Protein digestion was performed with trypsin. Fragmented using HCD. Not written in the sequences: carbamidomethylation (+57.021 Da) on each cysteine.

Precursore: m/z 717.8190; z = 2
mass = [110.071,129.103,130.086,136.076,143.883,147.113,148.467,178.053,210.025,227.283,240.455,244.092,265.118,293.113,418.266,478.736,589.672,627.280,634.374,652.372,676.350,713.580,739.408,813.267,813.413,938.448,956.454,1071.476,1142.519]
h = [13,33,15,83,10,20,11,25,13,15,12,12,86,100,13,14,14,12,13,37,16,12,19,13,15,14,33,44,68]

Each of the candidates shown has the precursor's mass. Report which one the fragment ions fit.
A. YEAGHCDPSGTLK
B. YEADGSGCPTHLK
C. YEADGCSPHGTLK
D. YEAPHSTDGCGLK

The answer is C. The matched b and y ions number 5 for A, 6 for B, 9 for C and 4 for D.

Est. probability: 0.99
Explained peaks:
- b2, 293.113
- a2, 265.118
- imm(Y), 136.076
- y11, 1142.519
- y10, 1071.476
- y6, 652.372
- y1-H2O, 129.103
- y9, 956.454
- y1, 147.113
- y7, 739.408
- y1-NH3, 130.086
- y9-H2O, 938.448
- y9²⁺, 478.736
- y4, 418.266
- y6-H2O, 634.374
- imm(H), 110.071
- y12-H2O²⁺, 627.280
- internal-ADG, 244.092